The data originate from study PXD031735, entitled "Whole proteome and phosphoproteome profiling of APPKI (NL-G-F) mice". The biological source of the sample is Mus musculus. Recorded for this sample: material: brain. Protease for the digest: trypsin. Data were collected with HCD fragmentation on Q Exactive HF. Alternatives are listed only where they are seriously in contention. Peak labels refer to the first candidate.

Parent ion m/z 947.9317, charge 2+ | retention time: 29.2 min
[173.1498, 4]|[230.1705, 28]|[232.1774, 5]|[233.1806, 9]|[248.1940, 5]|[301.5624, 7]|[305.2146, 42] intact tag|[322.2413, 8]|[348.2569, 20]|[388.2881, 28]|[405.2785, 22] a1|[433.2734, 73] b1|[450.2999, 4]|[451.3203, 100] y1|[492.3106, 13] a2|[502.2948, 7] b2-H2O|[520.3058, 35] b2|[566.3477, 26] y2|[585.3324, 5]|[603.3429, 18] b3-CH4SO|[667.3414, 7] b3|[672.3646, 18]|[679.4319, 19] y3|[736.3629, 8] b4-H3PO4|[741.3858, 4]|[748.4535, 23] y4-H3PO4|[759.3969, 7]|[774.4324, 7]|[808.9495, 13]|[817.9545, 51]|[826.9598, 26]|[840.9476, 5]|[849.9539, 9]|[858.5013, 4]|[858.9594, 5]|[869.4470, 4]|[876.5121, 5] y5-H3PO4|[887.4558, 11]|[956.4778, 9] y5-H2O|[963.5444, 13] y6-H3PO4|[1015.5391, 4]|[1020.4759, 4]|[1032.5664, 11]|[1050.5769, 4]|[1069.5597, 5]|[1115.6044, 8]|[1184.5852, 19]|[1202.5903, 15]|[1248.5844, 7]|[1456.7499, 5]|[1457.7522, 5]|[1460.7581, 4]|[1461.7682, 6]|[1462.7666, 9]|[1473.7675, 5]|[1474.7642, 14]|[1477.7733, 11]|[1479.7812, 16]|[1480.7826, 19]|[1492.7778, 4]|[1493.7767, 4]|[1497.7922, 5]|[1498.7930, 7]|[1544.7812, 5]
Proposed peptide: [TMTpro]-QSM[Oxidation]S[Phospho]SQS[Phospho]LDK[TMTpro]
Reliability: strong
PTMs: a TMTpro tag on the N-terminus, oxidation on M3, phosphorylation on S4, phosphorylation on S7 and a TMTpro tag on K10; Molecular formula: C59[13C]14H127N15[15N]4O32P2S; Error: +2.5 ppm; Bond coverage: 6 of 9; Protein's organism: Mus musculus